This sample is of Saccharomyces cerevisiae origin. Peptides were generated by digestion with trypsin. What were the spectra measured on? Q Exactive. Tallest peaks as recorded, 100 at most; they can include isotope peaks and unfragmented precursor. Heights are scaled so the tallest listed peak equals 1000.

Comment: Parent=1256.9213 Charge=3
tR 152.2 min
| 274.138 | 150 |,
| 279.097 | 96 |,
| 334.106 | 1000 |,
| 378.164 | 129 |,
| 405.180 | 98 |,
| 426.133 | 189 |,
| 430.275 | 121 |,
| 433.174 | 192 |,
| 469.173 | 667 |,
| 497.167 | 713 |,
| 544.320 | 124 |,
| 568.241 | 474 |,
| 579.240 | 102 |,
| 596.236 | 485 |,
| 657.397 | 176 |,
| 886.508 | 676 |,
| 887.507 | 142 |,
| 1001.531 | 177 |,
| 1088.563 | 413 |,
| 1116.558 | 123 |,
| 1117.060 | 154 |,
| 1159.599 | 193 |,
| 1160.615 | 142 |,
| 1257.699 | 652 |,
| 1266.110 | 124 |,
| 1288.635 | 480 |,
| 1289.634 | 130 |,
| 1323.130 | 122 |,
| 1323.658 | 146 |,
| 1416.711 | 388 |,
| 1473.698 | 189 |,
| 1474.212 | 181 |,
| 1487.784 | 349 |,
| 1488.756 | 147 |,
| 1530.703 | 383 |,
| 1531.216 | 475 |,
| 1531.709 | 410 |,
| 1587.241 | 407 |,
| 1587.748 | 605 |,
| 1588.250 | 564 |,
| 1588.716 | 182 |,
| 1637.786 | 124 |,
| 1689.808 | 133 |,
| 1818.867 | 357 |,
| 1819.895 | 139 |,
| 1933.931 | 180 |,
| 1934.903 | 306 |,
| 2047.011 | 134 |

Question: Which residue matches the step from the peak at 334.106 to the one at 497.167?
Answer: The spacing of 163.061 matches tyrosine (Y), whose residue mass is 163.063.

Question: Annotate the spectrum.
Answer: 334.106 b3, 497.167 b4, 886.508 y8, 469.173 a4, 1587.748 y30^2 13C, 1588.250 y30^2 13C2, 596.236 b5, 1288.635 y12, 1531.216 y29^2 13C, 568.241 a5, 1088.563 y10, 1531.709 y29^2 13C2, 1587.241 y30^2, 1416.711 y13, 1530.703 y29^2, 1818.867 y17, 1487.784 y14, 1159.599 y11, 426.133 int(M[Oxidation]DY), 1933.931 y18, 1001.531 y9, 657.397 y6, 887.507 y8 13C, 2047.011 y19, 1689.808 y16, 1289.634 y12 13C, 378.164 int(DYV), 544.320 y5, 1323.130 y25^2, 430.275 y4, 279.097 int(DY)

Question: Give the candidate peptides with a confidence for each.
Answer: AM[Oxidation]DYVLDDNADEGLALLDESDAKEASDQTINALAR [99%]

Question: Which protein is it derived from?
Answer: IML2-like protein YKR018C (YKR018C, P36114), residues 38 to 72.

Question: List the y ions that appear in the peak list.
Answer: y4, y5, y6, y8, y9, y10, y11, y12, y13, y14, y16, y17, y18, y19, y25, y29 and y30.